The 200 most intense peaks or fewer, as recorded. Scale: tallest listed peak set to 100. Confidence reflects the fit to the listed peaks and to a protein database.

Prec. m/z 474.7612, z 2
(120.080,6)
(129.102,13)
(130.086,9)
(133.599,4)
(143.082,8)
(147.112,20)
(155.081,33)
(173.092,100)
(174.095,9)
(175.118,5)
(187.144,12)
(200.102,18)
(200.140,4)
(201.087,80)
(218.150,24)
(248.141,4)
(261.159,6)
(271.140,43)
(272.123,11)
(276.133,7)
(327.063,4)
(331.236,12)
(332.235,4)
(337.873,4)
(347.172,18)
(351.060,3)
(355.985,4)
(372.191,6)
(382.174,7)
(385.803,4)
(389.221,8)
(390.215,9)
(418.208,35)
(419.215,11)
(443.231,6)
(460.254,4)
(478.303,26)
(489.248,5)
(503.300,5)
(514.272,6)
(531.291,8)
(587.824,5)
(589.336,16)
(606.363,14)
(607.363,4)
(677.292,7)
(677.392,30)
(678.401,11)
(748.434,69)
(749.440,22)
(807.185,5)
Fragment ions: 147.112 y1+ +K | 218.150 y2+ +A | 331.236 y3+ +I | 478.303 y4+ +F | 606.363 y5+ +Q | 677.392 y6+ +A | 748.434 y7+ +A | 201.087 b2+ +AE | 272.123 b3+ +A | 129.102 y1-H2O+ | 130.086 y1-NH3+ | 200.140 y2-H2O+ | 589.336 y5-NH3+ | 173.092 a2+ | 143.082 int AA | 200.102 int AQ | 248.141 int QF-CO | 261.159 int FI | 271.140 int AAQ | 276.133 int QF | 347.172 int AQF | 389.221 int QFI | 418.208 int AAQF | 460.254 int AQFI | 120.080 imm. F | 174.095 a2+ M+1 | 419.215 int AAQF M+1 | 607.363 y5+ M+1 | 678.401 y6+ M+1 | 749.440 y7+ M+1
Proposed peptide: AEAAQFIAK (near certain)
Chemical formula: C43H69N11O13; Calculated monoisotopic mass: 947.5076 Da; Mass error: +0.2 ppm; Intensity explained: 82%; Bonds covered: 7 of 8

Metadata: Digestion enzyme: trypsin. Instrument: Q Exactive HF; fragmentation: HCD.